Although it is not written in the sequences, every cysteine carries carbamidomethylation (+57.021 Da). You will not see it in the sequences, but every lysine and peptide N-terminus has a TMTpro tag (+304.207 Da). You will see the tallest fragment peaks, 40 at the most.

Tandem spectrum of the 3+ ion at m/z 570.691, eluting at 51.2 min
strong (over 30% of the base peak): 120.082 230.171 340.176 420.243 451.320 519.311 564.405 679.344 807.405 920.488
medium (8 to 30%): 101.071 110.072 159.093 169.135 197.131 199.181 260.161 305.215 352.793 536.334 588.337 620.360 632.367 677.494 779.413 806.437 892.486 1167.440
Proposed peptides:
#1 DVCQLLILK (0.99)
Mods: only the fixed ones
Chemical formula: C65[13C]14H138N14[15N]4O20S
Calculated monoisotopic mass: 1709.0407 Da
Bond coverage: 8 of 8
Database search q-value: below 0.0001
Protein's organism: Mus musculus
Measured neutral mass: 1709.051 Da
Assignments: 101.071 [immonium Q], 305.215 [whole tag], 420.243 [b1], 451.320 [y1], 519.311 [b2], 564.405 [y2], 677.494 [y3], 679.344 [b3], 807.405 [b4], 892.486 [a5], 920.488 [b5]

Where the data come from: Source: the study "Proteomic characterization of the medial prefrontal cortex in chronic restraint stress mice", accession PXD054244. The specimen is from Mus musculus. The sample: material: medial prefrontal cortex. Digestion enzyme: trypsin. MS/MS acquired on Orbitrap Fusion Lumos.